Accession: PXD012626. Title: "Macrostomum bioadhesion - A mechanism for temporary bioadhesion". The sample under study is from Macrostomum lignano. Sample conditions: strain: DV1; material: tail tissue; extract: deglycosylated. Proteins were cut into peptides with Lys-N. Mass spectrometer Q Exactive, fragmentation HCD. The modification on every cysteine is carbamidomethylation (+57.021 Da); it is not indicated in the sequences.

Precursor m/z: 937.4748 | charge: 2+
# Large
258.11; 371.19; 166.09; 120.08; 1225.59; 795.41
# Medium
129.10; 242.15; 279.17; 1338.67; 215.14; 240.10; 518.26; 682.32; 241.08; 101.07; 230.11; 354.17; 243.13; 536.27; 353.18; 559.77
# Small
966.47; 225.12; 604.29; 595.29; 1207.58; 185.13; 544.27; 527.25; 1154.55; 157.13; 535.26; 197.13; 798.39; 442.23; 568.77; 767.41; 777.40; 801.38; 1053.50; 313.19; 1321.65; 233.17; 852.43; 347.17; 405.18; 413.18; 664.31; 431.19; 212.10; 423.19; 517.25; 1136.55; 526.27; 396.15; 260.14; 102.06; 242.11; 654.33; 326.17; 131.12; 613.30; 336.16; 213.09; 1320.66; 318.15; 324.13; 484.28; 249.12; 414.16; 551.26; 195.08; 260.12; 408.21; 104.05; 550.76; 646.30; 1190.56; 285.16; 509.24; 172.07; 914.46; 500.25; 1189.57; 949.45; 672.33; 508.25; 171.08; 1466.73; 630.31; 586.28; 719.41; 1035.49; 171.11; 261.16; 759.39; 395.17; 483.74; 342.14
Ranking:
1) KMSSTFIGNSTAIQELF (prob. 0.99)
Chemical formula: C83H132N20O27S
Calculated monoisotopic mass: 1872.9292 Da
Error: +3.1 ppm
Observed mass: 1872.935 Da
Residues whose order the peaks leave open: K1-M2, S4-T5
What each peak is:
258.11  int(QE)
371.19  int(IQE)
166.09  y1+
120.08  immonium F
1225.59  b12+
795.41  b7+
242.15  int(IQ)
279.17  y2+
1338.67  b13+
215.14  int(EL-CO)
240.10  int(QE-H2O)
518.26  y4-H2O+
682.32  b6+
101.07  immonium Q
230.11  int(QE-CO)
243.13  int(EL)
536.27  y4+
353.18  int(IQE-H2O)
966.47  b9+
225.12  int(EL-H2O)
604.29  b12-H2O++
1207.58  b12-H2O+
185.13  int(AI)
1154.55  b11+
157.13  int(AI-CO)
535.26  b5+
798.39  b15++
442.23  int(AIQE)
568.77  b11-H2O++
767.41  a7+
777.40  b7-H2O+
1053.50  b10+
313.19  int(AIQ)
1321.65  b13-NH3+
852.43  b8+
347.17  b3+
664.31  b6-H2O+
423.19  int(SSTF)
517.25  b5-H2O+
1136.55  b11-H2O+
260.14  b2+
102.06  immonium E
242.11  int(STA-H2O)
654.33  a6+
613.30  b12++
336.16  int(STF)
1320.66  b13-H2O+
318.15  int(STF-H2O)
484.28  int(IQEL)
249.12  int(TF)
260.12  int(STA)
408.21  y3+
104.05  immonium M
285.16  int(IGN)
172.07  int(GN)
949.45  b9-NH3+
1466.73  b14+
1035.49  b10-H2O+
171.11  int(IG)
261.16  y2-H2O+
483.74  b9++